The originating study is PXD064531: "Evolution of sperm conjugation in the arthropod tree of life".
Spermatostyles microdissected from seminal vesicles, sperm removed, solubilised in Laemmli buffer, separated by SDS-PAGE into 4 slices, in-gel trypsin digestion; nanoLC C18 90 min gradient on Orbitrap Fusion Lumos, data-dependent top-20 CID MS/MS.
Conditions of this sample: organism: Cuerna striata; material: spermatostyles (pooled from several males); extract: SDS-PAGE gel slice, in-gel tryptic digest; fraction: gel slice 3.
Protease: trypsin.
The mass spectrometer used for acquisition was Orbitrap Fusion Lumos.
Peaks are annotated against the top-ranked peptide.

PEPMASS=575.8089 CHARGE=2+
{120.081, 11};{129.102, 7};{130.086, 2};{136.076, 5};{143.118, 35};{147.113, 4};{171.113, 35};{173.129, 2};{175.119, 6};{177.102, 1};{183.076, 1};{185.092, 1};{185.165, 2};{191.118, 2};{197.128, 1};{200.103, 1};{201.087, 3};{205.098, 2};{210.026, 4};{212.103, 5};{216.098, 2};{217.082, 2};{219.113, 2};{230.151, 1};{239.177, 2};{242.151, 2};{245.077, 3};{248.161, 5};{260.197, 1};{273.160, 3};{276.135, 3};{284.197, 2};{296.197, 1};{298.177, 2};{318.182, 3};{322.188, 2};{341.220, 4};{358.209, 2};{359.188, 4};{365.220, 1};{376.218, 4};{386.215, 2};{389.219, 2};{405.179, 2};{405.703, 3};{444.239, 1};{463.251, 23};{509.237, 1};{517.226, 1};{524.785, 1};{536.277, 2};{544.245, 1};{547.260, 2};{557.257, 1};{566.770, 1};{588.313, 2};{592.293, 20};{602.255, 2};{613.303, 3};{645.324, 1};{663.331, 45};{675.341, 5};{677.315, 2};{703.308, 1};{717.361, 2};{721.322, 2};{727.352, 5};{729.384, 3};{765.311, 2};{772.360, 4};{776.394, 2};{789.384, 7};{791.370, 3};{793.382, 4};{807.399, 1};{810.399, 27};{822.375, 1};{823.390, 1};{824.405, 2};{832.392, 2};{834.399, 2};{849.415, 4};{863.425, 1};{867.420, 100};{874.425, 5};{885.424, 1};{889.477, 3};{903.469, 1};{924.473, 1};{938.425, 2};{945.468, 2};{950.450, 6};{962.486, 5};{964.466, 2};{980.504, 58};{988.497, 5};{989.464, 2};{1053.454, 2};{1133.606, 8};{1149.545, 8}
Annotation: 147.113: y1 +K, 248.161: y2 +T, 376.218: y3 +Q, 463.251: y4 +S, 592.293: y5 +E, 663.331: y6 +A, 810.399: y7 +F, 405.703: y7++, 867.420: y8 +G, 980.504: y9 +L, 171.113: b2 +AV, 284.197: b3 +L, 341.220: b4 +G, 129.102: y1-H2O, 130.086: y1-NH3, 230.151: y2-H2O, 358.209: y3-H2O, 359.188: y3-NH3, 645.324: y6-H2O, 849.415: y8-H2O, 962.486: y9-H2O, 143.118: a2, 177.102: int(GF-CO), 183.076: int(AE-H2O), 191.118: int(FA-CO), 201.087: int(AE), 205.098: int(GF), 216.098: int(SQ), 217.082: int(ES), 219.113: int(FA), 276.135: int(GFA), 318.182: int(LGF), 389.219: int(LGFA), 405.179: int(GFAE), 120.081: immonium F
Candidates, best first:
* AVLGFAESQTK, 99%
Precursor error: +0.2 ppm
Matched intensity: 72%
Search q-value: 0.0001
Protein match: VOC domain-containing protein (g.31381, A0A1B6G0D8)
Measured neutral mass: 1149.603 Da
Residues whose order the peaks leave open: A1-V2